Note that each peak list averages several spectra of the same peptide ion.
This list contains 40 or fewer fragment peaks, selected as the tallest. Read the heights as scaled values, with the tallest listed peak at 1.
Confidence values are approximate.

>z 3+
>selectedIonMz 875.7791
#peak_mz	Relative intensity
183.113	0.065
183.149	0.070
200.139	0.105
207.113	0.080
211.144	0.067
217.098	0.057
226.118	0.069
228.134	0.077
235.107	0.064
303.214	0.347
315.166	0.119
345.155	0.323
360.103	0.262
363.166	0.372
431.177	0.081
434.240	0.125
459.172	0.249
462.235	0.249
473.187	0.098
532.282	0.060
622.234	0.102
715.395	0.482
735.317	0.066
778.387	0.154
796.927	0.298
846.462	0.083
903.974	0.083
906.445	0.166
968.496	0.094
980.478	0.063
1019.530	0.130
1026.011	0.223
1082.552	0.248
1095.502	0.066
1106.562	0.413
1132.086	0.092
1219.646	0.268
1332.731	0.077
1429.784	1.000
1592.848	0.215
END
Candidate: FSQVIDEDVYPILSLQSC[+57.0215]LDKR
Confidence in the match: 0.99
Lower-ranked matches: none in contention
PTMs: carbamidomethylation on C18 | Chemical formula: C116H185N29O38S | Theoretical neutral mass: 2624.3156 Da | Intensity explained: 92% | Bonds covered: 16 of 21 | From protein: Argininosuccinate lyase (argH, P11447) | Organism: Escherichia coli
Labelled peaks:
y2 303.21
y6 778.39
y7 906.45
y8 1019.53
y9 1106.56
y10 1219.65
y11 1332.73
y12 1429.78
y12^2 715.40
y13 1592.85
y13^2 796.93
y14^2 846.46
y15^2 903.97
y16^2 968.50
y17^2 1026.01
y18^2 1082.55
y19^2 1132.09
b2 235.11
b3 363.17
b4 462.24
b2-H2O 217.10
b3-H2O 345.16
a2 207.11
a4 434.24
int. PI-CO 183.15
int. QV-CO 200.14
int. PI 211.14
int. QV 228.13
int. SQV 315.17
int. DED 360.10
int. DEDV 459.17
int. IDED 473.19

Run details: This one is from Escherichia coli. Tandem mass spectra were obtained by HCD.